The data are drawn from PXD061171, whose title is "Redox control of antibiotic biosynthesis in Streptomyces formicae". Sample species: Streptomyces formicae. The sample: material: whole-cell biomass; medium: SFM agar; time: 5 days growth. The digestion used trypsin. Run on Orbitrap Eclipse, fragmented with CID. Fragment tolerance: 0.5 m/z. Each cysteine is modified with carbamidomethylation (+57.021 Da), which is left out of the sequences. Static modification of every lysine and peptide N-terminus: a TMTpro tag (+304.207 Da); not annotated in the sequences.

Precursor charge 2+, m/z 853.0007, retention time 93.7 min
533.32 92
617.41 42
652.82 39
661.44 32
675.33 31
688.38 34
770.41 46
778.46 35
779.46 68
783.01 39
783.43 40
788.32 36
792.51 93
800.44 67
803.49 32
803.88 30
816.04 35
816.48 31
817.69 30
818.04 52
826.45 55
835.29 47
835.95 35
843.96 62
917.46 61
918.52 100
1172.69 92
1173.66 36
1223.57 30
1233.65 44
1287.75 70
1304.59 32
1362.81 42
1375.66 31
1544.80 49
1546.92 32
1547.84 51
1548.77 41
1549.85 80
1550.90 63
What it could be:
  IDIGSAIFQIPAR (confidence 0.90)
Modifications: only the fixed ones
Calculated mass: 1703.9895 Da
Precursor error: -1.6 ppm
Protein's organism: Streptomyces formicae
Neutral mass: 1703.987 Da
Ion assignments: 1172.69 = y11+ | 1287.75 = y12+ | 533.32 = b2+ | 1362.81 = b10+ | 843.96 = p-H2O++ | 1173.66 = y11+ isotope